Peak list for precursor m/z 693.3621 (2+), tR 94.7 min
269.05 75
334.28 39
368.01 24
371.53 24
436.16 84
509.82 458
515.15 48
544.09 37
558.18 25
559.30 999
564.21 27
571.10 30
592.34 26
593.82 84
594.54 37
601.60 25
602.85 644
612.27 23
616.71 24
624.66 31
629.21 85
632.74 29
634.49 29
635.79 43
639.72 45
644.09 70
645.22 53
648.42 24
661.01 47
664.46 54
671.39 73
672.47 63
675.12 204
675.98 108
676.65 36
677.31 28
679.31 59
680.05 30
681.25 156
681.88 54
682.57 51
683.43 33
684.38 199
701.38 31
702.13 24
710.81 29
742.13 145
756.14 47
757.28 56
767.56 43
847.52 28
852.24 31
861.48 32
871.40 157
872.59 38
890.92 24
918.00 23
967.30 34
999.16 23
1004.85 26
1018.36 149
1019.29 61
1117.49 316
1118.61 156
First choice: [TMT6plex]-NEGVIEFVSY
Probability correct: 99%
Runners-up: none found
Modified residues: a TMT 6/10/11-plex tag on the N-terminus; Calculated monoisotopic mass: 1384.7077 Da; Intensity explained: 28%; Bond coverage: 5 of 9; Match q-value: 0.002; Cleavage: one end was not made by the enzyme; Order not fixed by the main ion series: N1-V4, S9-Y10
Peaks accounted for:
269.05 75 y2
334.28 39 ?
368.01 24 y3
371.53 24 ?
436.16 84 ?
509.82 458 ?
515.15 48 y4
544.09 37 ?
558.18 25 ?
559.30 999 ?
564.21 27 ?
571.10 30 ?
592.34 26 ?
593.82 84 ?
594.54 37 ?
601.60 25 ?
602.85 644 ?
612.27 23 b4-NH3
616.71 24 ?
624.66 31 ?
629.21 85 b4
632.74 29 ?
634.49 29 ?
635.79 43 ?
639.72 45 ?
644.09 70 y5
645.22 53 ?
648.42 24 ?
661.01 47 ?
664.46 54 ?
671.39 73 ?
672.47 63 ?
675.12 204 ?
675.98 108 ?
676.65 36 ?
677.31 28 ?
679.31 59 ?
680.05 30 ?
681.25 156 ?
681.88 54 ?
682.57 51 ?
683.43 33 ?
684.38 199 prec-H2O++
701.38 31 ?
702.13 24 ?
710.81 29 ?
742.13 145 b5
756.14 47 ?
757.28 56 y6
767.56 43 ?
847.52 28 ?
852.24 31 ?
861.48 32 ?
871.40 157 b6
872.59 38 b6 M+1
890.92 24 ?
918.00 23 ?
967.30 34 ?
999.16 23 ?
1004.85 26 ?
1018.36 149 b7
1019.29 61 b7 M+1
1117.49 316 b8
1118.61 156 b8 M+1

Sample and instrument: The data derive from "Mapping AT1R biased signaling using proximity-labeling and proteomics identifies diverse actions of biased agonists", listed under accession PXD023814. The sample was sourced from Homo sapiens. Conditions of this sample: material: cells (streptavidin-enriched proximity-labeled proteins); genotype: doxycycline-inducible AT1R-APEX overexpression; extract: biotin-streptavidin enrichment; method: TMT multiplexed labeling, Orbitrap. The enzyme used for digestion was trypsin. Which fragmentation method? CID. Low-resolution MS/MS; allow 0.5 m/z on fragment masses.